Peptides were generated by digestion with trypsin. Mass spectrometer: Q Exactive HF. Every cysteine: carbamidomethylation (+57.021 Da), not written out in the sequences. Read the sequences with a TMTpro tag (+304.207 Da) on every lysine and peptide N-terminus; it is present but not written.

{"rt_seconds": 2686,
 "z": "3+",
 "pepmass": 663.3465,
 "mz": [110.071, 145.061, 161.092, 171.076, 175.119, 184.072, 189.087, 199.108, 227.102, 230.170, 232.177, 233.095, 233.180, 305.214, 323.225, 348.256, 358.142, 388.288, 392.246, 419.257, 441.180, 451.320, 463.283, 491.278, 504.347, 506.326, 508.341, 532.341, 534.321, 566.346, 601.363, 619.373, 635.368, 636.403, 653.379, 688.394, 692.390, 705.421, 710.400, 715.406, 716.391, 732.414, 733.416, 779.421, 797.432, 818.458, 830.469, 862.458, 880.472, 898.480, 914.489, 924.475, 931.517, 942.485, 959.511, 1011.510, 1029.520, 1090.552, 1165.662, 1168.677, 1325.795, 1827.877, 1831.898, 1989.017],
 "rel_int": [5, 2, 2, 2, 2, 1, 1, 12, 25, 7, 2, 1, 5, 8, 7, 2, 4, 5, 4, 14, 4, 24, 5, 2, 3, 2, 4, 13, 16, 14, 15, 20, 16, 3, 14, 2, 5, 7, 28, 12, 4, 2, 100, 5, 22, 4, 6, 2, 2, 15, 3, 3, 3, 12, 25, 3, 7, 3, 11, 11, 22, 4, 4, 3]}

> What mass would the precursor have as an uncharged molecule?
The m/z less the proton mass (1.00728), all multiplied by 3, is 1987.018 Da.

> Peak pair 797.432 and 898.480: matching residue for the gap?
The gap equals 101.048 and corresponds to threonine (T), which has a residue mass of 101.048.

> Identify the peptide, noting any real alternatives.
NLSNPEMTSGSDK, probability 99%

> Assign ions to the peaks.
451.320 is y1, 566.346 is y2, 653.379 is y3, 710.400 is y4, 797.432 is y5, 898.480 is y6, 1029.520 is y7, 419.257 is b1, 532.341 is b2, 619.373 is b3, 733.416 is b4, 830.469 is b5, 959.511 is b6, 1090.552 is b7, 635.368 is y3-18, 692.390 is y4-18, 779.421 is y5-18, 880.472 is y6-18, 1011.510 is y7-18, 601.363 is b3-18, 715.406 is b4-18, 716.391 is b4-17, 942.485 is b6-17, 504.347 is a2, 705.421 is a4, 931.517 is a6, 145.061 is SG internal, 161.092 is TS-28 internal, 171.076 is TS-18 internal, 189.087 is TS internal, 199.108 is PE-28 internal, 227.102 is PE internal, 233.095 is MT internal, 358.142 is PEM internal, 305.214 is tag ion

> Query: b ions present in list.
b1, b2, b3, b4, b5, b6 and b7.

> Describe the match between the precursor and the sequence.
Taking 663.3465 as the calculated m/z, the error equals 0.0 ppm.

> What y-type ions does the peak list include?
y1, y2, y3, y4, y5, y6 and y7.

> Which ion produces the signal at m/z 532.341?
m/z: 532.341 | Ion: b2 | Description: the first 2 residues (NL), charge 1+